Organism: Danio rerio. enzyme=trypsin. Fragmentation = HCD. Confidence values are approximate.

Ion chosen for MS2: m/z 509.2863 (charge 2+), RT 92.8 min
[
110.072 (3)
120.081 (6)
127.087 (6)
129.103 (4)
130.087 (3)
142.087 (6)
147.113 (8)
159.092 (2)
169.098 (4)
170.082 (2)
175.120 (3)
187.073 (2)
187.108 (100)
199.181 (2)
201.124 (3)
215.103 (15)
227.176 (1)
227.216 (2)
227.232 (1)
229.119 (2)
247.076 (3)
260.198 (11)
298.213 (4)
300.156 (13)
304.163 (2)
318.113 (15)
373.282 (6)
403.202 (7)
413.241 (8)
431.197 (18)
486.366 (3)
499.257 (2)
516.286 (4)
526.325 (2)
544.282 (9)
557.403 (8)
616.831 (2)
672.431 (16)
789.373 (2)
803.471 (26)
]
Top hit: DVMDALIIK
Assignment confidence: near certain, 99%
Could also be: n/a
Mods: none | Chemical formula: C45H80N10O14S | Calculated mass: 1016.5576 Da | Precursor mass error: +0.4 ppm | Bond coverage: 7 of 8 | From protein: Leucine-rich repeat-containing protein 47 (lrrc47, A8WFY2) | Protein positions: 485-493
Peaks accounted for:
  129.10 y1-H2O
  130.09 y1-NH3
  147.11 y1
  187.07 DA internal
  187.11 a2
  199.18 LI-CO internal
  215.10 b2
  227.18 LI internal
  247.08 MD internal
  260.20 y2
  298.21 ALI internal
  300.16 DAL internal
  318.11 MDA internal
  373.28 y3
  413.24 DALI internal
  431.20 MDAL internal
  486.37 y4
  557.40 y5
  672.43 y6
  803.47 y7